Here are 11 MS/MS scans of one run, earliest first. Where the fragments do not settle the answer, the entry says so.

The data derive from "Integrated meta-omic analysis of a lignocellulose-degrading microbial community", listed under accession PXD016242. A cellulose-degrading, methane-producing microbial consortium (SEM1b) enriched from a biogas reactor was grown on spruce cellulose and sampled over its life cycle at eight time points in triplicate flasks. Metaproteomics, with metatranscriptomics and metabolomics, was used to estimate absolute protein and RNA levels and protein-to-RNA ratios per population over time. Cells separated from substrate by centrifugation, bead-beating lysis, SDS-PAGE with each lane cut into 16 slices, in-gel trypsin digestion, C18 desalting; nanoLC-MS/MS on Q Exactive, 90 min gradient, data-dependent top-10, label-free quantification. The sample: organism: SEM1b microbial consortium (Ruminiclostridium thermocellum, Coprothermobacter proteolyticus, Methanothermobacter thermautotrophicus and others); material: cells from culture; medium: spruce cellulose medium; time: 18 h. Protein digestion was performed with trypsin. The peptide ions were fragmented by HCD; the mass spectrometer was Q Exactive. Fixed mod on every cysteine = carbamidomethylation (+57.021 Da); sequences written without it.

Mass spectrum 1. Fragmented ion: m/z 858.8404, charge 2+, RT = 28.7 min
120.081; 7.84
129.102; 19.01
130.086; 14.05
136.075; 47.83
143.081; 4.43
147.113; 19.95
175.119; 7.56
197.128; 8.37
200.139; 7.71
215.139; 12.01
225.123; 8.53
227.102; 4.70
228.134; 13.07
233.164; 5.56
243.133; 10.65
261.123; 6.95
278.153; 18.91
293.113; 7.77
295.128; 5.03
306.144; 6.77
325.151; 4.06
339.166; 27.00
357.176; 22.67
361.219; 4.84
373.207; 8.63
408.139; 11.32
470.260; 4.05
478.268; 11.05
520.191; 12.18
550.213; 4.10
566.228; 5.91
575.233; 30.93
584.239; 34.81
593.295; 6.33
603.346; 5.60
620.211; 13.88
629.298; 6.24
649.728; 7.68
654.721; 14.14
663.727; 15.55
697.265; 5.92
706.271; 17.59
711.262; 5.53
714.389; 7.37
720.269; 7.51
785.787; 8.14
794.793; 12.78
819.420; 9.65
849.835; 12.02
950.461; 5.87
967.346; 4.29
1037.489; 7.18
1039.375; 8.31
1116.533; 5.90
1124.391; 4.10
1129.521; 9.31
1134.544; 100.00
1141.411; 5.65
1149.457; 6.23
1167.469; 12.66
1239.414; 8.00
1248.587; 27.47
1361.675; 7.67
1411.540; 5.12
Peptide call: no reliable match

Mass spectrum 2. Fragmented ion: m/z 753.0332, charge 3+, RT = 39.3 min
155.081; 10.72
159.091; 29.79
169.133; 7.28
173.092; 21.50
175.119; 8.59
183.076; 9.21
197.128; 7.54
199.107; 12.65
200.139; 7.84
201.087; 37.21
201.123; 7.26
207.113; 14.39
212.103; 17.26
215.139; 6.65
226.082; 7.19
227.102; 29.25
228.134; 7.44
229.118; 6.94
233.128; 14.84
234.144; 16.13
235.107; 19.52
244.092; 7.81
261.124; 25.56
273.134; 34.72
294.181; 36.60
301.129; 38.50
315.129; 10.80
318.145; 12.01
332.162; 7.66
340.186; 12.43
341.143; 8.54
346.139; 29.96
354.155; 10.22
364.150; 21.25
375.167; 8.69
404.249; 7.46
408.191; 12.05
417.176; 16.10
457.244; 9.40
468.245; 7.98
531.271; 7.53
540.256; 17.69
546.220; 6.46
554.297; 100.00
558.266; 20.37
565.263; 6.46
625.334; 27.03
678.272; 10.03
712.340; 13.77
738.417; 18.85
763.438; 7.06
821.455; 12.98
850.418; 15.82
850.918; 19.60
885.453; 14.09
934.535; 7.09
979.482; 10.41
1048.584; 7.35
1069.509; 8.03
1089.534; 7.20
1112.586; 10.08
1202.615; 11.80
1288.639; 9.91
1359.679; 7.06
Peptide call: HYASVPGWASAEVIFSEGLSK with a sodium ion in place of a proton (+21.982 Da) (unlocalised) - possible, 40%
Interpreted peaks:
- 159.09: imm W
- 234.14: y2
- 273.13: a2
- 301.13: b2
- 354.16: b3-H2O
- 404.25: y4
- 540.26: b5-H2O
- 558.27: b5
- 712.34: b7
- 850.42: y16^2
- 850.92: y16^2 iso1
- 1288.64: y12
- 1359.68: y13

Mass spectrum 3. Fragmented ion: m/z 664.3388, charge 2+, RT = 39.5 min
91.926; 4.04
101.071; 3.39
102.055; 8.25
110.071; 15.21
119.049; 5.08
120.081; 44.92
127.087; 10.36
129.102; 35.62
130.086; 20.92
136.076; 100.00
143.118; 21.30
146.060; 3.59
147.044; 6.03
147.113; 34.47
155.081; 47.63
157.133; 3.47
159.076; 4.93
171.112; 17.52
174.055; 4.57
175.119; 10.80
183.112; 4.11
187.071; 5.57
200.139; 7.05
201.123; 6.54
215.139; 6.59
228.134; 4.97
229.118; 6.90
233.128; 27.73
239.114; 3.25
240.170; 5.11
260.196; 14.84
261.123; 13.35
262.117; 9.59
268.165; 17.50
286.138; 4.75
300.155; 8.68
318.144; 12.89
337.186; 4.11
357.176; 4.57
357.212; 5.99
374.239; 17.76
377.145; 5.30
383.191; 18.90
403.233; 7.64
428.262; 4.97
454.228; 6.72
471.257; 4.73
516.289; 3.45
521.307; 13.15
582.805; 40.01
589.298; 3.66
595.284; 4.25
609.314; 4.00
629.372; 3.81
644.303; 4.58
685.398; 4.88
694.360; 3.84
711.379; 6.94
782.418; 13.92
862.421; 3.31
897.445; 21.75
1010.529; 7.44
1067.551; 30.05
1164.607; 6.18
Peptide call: YPGLDAW[Trp->Kynurenin]FNLK - probable, 90%
Modified residues: oxidation to kynurenine on W7; Share of listed intensity explained: 84%; From protein: Enolase (eno, A3DBQ5); Residues: 421-431
Interpreted peaks:
- 120.08: imm F
- 127.09: internal PG-CO
- 129.10: y1-H2O
- 130.09: y1-NH3
- 136.08: imm Y
- 143.12: internal GL-CO
- 147.11: y1
- 155.08: internal PG
- 159.08: internal DA-CO
- 171.11: internal GL
- 187.07: internal DA
- 200.14: internal NL-CO
- 201.12: internal LD-CO
- 228.13: internal NL
- 229.12: internal LD
- 233.13: a2
- 260.20: y2
- 261.12: b2
- 262.12: internal AW[Trp->Kynurenin]
- 268.17: internal PGL
- 286.14: internal GLD
- 300.16: internal LDA
- 318.14: b3
- 357.18: internal GLDA
- 357.21: y3-NH3
- 374.24: y3
- 377.15: internal DAW[Trp->Kynurenin]
- 383.19: internal PGLD
- 454.23: internal PGLDA
- 521.31: y4
- 582.81: y10^2
- 644.30: internal PGLDAW[Trp->Kynurenin]
- 694.36: y5-NH3
- 711.38: y5
- 782.42: y6
- 897.45: y7
- 1010.53: y8
- 1067.55: y9
- 1164.61: y10

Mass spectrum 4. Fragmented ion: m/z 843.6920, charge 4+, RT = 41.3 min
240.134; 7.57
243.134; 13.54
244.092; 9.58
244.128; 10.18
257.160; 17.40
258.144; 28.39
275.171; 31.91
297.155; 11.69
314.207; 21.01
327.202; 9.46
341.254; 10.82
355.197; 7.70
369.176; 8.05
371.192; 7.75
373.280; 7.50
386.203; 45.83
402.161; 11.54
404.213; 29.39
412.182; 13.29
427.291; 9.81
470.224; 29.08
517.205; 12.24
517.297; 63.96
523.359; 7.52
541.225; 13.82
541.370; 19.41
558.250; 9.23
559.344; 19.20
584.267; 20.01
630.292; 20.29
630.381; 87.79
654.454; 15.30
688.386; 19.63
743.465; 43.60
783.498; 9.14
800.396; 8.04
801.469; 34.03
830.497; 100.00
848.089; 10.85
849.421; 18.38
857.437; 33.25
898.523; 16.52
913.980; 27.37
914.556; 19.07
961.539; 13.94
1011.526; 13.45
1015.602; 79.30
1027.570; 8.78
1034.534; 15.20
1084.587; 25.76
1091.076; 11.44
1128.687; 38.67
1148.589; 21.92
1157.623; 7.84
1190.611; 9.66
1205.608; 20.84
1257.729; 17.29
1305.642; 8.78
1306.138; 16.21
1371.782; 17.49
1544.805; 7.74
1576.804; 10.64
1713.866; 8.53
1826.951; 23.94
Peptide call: KVLSILEDEGLSYEHIPSGIDNMSIIIEQK with an M+1 precursor - confident, 99%
Modified residues: none; Share of listed intensity explained: 68%; From protein: Aspartokinase (Cthe_1375, A3DF78); Residues: 326-355
Interpreted peaks:
- 243.13: internal LE
- 257.16: y2-H2O
- 258.14: y2-NH3
- 275.17: y2
- 314.21: internal LSI
- 341.25: b3
- 355.20: internal IPSG
- 371.19: internal IEQ
- 386.20: y3-H2O
- 404.21: y3
- 427.29: internal LSIL
- 470.22: internal PSGID
- 517.21: internal SYEH
- 517.30: y4
- 523.36: b5-H2O
- 541.37: b5
- 584.27: internal PSGIDN
- 630.38: y5
- 654.45: b6
- 743.47: y6
- 783.50: b7
- 830.50: y7
- 857.44: b15^2
- 898.52: b8
- 913.98: b16^2
- 961.54: y8
- 1027.57: b9
- 1034.53: b19^2
- 1084.59: b10
- 1091.08: b20^2
- 1148.59: b21^2
- 1190.61: y10
- 1205.61: b22^2
- 1305.64: b24-H2O^2
- 1306.14: b24-NH3^2
- 1544.81: y14
- 1576.80: b14
- 1713.87: b15
- 1826.95: b16

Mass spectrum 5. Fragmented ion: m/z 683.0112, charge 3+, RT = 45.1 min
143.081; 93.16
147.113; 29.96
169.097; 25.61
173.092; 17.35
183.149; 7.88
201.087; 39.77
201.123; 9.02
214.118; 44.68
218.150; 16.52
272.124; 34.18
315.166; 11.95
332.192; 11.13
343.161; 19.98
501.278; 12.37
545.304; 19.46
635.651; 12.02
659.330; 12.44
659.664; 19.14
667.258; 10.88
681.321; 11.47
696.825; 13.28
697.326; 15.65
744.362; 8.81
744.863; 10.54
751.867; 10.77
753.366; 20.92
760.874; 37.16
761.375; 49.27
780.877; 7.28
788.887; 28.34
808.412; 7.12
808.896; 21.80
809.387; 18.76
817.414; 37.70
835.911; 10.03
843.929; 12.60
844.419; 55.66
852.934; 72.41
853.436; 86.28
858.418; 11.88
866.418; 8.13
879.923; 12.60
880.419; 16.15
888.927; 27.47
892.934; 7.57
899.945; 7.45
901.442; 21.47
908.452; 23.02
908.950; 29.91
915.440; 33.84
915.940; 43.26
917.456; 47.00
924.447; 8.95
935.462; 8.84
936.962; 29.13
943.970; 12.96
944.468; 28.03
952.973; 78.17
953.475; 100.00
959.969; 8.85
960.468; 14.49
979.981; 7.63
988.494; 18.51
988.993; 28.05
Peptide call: none found

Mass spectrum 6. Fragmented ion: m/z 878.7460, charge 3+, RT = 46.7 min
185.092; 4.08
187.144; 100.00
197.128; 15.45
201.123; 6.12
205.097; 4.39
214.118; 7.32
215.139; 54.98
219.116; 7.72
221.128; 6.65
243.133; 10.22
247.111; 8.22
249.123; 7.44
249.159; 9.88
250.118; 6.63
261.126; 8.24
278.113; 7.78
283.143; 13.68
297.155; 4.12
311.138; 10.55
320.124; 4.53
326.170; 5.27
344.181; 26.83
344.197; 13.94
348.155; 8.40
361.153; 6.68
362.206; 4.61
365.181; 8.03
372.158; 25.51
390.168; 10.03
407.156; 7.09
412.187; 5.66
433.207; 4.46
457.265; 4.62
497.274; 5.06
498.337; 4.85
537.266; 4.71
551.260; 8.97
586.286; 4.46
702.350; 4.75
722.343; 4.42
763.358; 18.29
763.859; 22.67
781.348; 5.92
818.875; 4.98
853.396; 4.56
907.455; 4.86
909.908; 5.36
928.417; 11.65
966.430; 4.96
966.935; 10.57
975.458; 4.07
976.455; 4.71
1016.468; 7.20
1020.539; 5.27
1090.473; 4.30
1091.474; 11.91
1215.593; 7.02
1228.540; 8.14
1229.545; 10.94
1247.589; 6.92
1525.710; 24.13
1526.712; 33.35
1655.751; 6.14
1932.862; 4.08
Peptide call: TIEIM[Oxidation]VNYEPSLHYFTEWW[Dioxidation]K - probable, 90%
Modified residues: oxidation on M5 and dioxidation on W19; Share of listed intensity explained: 81%; From protein: Glucose-6-phosphate isomerase (pgi, A3DBX9); Residues: 266-285
Interpreted peaks:
- 185.09: internal PS
- 187.14: a2
- 197.13: b2-H2O
- 201.12: internal SL
- 214.12: internal VN
- 215.14: b2
- 219.12: internal M[Oxidation]V-CO
- 221.13: internal FT-CO
- 243.13: internal IE
- 247.11: internal M[Oxidation]V
- 249.12: internal FT
- 250.12: internal NY-CO
- 261.13: internal IM[Oxidation]
- 278.11: internal NY
- 283.14: internal YF-CO
- 311.14: internal YF
- 326.17: b3-H2O
- 344.18: b3
- 348.16: y2-NH3
- 361.15: internal M[Oxidation]VN
- 365.18: y2
- 372.16: internal EIM[Oxidation]-H2O
- 390.17: internal EIM[Oxidation]
- 407.16: internal NYE
- 412.19: internal YFT
- 457.27: b4
- 551.26: y3
- 586.29: b5-H2O
- 763.36: y11^2
- 763.86: b13-NH3^2
- 781.35: y5
- 818.88: y12-H2O^2
- 928.42: y6
- 966.43: y14^2
- 966.94: y14^2 iso1
- 1091.47: y7
- 1228.54: y8
- 1229.55: y8 iso1
- 1525.71: y11
- 1526.71: b13-NH3

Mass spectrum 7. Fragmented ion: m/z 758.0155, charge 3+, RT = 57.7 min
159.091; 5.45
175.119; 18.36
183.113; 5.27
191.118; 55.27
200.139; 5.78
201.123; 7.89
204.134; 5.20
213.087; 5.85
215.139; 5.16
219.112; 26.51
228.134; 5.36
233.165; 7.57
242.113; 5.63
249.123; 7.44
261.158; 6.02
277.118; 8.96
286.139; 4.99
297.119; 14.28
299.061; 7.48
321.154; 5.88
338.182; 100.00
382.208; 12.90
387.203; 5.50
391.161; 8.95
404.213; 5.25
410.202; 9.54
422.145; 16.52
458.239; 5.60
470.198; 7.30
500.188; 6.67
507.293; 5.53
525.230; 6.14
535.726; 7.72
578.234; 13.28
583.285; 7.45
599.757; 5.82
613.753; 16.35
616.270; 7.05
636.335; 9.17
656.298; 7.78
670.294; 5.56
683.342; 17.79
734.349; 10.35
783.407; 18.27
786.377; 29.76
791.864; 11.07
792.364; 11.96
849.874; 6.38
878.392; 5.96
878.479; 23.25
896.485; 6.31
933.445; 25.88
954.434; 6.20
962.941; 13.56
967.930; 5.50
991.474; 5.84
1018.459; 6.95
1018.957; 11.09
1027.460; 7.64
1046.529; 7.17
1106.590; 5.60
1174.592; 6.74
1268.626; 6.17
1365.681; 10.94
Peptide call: unassigned

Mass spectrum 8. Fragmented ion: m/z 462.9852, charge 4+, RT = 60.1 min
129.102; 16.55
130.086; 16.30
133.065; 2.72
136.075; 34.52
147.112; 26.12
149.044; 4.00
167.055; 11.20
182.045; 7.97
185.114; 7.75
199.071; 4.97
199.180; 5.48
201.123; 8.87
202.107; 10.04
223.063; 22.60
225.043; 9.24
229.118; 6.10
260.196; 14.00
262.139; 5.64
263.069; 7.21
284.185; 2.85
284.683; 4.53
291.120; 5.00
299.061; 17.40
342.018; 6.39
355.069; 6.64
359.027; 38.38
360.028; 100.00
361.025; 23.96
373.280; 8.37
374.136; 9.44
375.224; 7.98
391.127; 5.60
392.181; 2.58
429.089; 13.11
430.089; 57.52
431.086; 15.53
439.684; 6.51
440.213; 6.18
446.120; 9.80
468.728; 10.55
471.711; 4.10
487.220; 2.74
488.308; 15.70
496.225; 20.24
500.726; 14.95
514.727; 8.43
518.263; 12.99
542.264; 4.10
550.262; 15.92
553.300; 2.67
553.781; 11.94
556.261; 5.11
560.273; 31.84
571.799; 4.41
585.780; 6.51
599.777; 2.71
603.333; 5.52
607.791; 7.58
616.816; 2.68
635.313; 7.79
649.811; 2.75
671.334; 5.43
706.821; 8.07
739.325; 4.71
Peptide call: DM[Oxidation]AGLLLPYVAYDLIK, carrying a potassium ion in place of a proton (+37.956 Da) at an undetermined site - possible, 40%
Interpreted peaks:
- 129.10: y1-H2O
- 130.09: y1-NH3
- 136.08: imm Y
- 147.11: y1
- 199.07: b2-CH4SO
- 260.20: y2
- 263.07: b2
- 373.28: y3
- 391.13: b4
- 440.21: b5-CH4SO
- 553.30: b6-CH4SO
- 560.27: y9^2
- 616.82: y10^2

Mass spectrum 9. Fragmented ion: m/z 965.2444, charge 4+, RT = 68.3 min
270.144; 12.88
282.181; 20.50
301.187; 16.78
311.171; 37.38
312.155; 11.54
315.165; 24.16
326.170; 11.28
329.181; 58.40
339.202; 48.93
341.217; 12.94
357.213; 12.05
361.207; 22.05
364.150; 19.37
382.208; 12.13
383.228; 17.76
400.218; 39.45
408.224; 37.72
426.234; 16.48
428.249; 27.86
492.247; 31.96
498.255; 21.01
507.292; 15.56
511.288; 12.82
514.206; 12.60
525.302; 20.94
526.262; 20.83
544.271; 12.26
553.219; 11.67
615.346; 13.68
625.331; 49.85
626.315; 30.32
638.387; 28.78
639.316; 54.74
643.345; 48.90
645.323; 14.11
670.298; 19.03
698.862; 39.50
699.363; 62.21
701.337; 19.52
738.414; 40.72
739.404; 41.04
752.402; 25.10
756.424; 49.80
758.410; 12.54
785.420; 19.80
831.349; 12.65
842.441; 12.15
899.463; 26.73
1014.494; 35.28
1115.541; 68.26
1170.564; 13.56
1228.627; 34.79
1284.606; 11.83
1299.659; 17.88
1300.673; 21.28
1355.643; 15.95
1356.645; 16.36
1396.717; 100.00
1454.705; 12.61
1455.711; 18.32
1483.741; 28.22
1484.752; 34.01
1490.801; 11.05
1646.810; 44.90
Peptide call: NTLASGVIPQISVIM[Oxidation]GPCAGGAVYSPAITDFIFMVDK with an M+2 precursor - probable, 85%
Modified residues: oxidation on M15; Share of listed intensity explained: 84%
Interpreted peaks:
- 282.18: internal PAI
- 301.19: a3
- 311.17: b3-H2O
- 312.16: b3-NH3
- 315.17: internal ASGV
- 329.18: b3
- 339.20: internal IPQ
- 357.21: internal SGVI
- 361.21: y3
- 364.15: internal TDF
- 382.21: b4-H2O
- 383.23: internal PAIT
- 400.22: b4
- 408.22: internal FIF
- 426.23: internal PQIS
- 428.25: internal QISV
- 492.25: y4
- 498.26: internal PAITD
- 514.21: internal PCAGGA
- 525.30: internal PQISV
- 526.26: b6-H2O
- 544.27: b6
- 615.35: a7
- 625.33: b7-H2O
- 626.32: b7-NH3
- 638.39: internal PQISVI
- 639.32: y5
- 643.35: b7
- 645.32: internal PAITDF
- 698.86: y12^2
- 699.36: y12^2 iso1
- 738.41: b8-H2O
- 739.40: b8-NH3
- 752.40: y6
- 756.42: b8
- 899.46: y7
- 1014.49: y8
- 1115.54: y9
- 1228.63: y10
- 1299.66: y11
- 1300.67: y11 iso1
- 1396.72: y12
- 1483.74: y13
- 1484.75: y13 iso1
- 1646.81: y14

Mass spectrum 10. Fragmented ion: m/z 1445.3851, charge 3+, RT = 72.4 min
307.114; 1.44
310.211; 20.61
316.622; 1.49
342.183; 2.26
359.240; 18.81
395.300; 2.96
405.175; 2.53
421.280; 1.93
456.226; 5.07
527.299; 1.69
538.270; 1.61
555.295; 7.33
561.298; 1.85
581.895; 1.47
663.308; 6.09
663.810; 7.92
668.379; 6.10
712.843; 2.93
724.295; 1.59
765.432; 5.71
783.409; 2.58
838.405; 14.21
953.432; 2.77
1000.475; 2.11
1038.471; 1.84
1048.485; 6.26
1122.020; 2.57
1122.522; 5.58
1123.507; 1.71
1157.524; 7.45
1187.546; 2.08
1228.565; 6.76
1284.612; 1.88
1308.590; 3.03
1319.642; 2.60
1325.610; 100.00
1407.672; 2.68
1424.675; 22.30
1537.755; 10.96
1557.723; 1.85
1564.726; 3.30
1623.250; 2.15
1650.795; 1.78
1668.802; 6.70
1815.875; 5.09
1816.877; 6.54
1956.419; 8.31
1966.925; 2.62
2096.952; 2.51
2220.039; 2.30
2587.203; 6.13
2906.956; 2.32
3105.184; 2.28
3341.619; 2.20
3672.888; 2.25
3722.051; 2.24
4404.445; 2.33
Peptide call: VLPIPLMNVIN[Deamidated]GGVHADSGLDFQEFMIVPAGFDNYSDALR with an M+1 precursor - possible, 60%; else VLPIPLMNVINGGVHADSGLDFQEFMIVPAGFDNYSDALR with an M+2 precursor - unlikely, 15%; else VLPIPLMN[Deamidated]VINGGVHADSGLDFQEFMIVPAGFDNYSDALR with an M+1 precursor - unlikely, 10%
Deamidation and a 13C precursor both add about 1 Da.
From protein: Enolase (eno, B5Y9E0); Residues: 145-184
Interpreted peaks for the first candidate:
- 310.21: b3
- 342.18: internal PLM
- 359.24: y3
- 405.18: internal FQE
- 421.28: internal LPIP
- 456.23: internal PLMN
- 555.30: internal PLMNV
- 561.30: y5
- 663.31: y12^2
- 663.81: y12^2 iso1
- 668.38: internal PLMNVI
- 712.84: y13^2
- 838.41: y7
- 953.43: y8
- 1157.52: y10
- 1228.57: y11
- 1308.59: y12-NH3
- 1325.61: y12
- 1424.68: y13
- 1537.76: y14
- 1564.73: y29^2
- 1650.80: y15-H2O
- 1668.80: y15
- 1815.88: y16
- 1816.88: y16 iso1
- 2220.04: y19

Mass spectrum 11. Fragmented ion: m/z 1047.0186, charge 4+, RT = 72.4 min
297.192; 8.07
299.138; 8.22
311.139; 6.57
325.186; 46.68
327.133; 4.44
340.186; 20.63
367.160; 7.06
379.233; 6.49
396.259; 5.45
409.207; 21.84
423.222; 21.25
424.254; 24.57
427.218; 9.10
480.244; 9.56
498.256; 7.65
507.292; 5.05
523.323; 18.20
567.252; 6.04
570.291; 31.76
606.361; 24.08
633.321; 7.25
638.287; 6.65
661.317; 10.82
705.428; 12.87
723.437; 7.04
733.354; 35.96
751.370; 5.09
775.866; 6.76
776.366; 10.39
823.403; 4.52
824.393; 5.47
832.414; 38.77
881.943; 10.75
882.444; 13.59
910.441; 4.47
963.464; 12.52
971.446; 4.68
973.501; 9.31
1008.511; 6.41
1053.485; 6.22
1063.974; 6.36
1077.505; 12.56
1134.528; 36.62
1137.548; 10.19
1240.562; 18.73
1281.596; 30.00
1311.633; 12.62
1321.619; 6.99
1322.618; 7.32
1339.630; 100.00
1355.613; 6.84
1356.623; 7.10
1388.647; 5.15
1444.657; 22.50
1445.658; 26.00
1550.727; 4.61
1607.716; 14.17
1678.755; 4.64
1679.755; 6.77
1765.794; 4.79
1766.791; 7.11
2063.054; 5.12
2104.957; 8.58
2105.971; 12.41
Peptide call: AMEGTVLAHTDGGVPNLVVTVP[Oxidation]ELSAYYFGNMVYFFEK with an M+3 precursor - probable, 90%
Modified residues: oxidation on P22; Share of listed intensity explained: 66%; From protein: Glucose-6-phosphate isomerase (pgi, A3DBX9); Residues: 365-402
Interpreted peaks:
- 299.14: internal YY-CO
- 311.14: internal YF
- 325.19: internal PNL
- 327.13: internal YY
- 423.22: y3
- 424.25: internal VPNL
- 523.32: internal PNLVV
- 570.29: y4
- 661.32: b14-H2O^2
- 733.35: y5
- 775.87: b16^2
- 776.37: b16^2 iso1
- 823.40: b17-H2O^2
- 881.94: b18^2
- 882.44: a9
- 910.44: b9
- 963.46: y7
- 1077.51: y8
- 1134.53: y9
- 1240.56: b13
- 1281.60: y10
- 1311.63: a14
- 1321.62: b14-H2O
- 1322.62: b14-H2O iso1
- 1339.63: b14
- 1444.66: y11
- 1445.66: y11 iso1
- 1550.73: b16
- 1607.72: y12
- 1678.76: y13
- 1679.76: y13 iso1
- 1765.79: y14
- 1766.79: y14 iso1